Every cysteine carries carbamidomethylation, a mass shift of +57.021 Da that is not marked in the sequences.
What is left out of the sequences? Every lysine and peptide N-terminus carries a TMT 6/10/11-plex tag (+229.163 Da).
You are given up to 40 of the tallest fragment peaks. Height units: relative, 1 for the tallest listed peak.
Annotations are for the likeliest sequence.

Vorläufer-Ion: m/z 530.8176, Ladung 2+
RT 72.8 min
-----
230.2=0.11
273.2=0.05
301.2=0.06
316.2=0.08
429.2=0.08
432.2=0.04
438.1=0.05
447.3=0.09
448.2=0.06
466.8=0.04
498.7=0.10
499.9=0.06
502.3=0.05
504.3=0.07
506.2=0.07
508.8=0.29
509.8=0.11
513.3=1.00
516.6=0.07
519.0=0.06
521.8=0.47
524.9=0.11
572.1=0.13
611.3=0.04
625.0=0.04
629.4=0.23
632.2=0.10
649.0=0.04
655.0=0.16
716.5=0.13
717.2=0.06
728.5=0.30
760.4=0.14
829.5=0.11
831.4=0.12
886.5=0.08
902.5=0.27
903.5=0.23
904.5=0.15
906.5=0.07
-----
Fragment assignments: y4 (432.2) | y6 +TV (632.2) | y7 +Q (760.4) | b1 +A (301.2) | b2 +Q (429.2) | b4 +TV (629.4) | b5 +V (728.5) | b6 +T (829.5) | b7 +G (886.5) | y3-NH3 (316.2) | b3-NH3 (513.3) | b4-H2O (611.3) | a1 (273.2) | a3 (502.3) | p-H2O++ (521.8)
Candidate peptides: {"AQTVVTGR": "99%"}
Formula: C42[13C]4H82N13[15N]O14 | Explained intensity: 51% | Bonds covered: 6 of 7 | Neutral mass: 1059.621 Da | Cleavage: one end was not made by the enzyme

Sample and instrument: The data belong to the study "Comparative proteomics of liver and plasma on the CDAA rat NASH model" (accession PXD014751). Sampled organism(s): Rattus norvegicus. Sample details: strain: Han Wistar (RjHan:WI); time: 12 weeks on diet; diet: CDAA and CSAA animals mixed in one TMT plex. Cleaved with trypsin. Data were collected with CID fragmentation on Orbitrap Fusion Lumos. Low-resolution MS/MS; allow 0.5 m/z on fragment masses.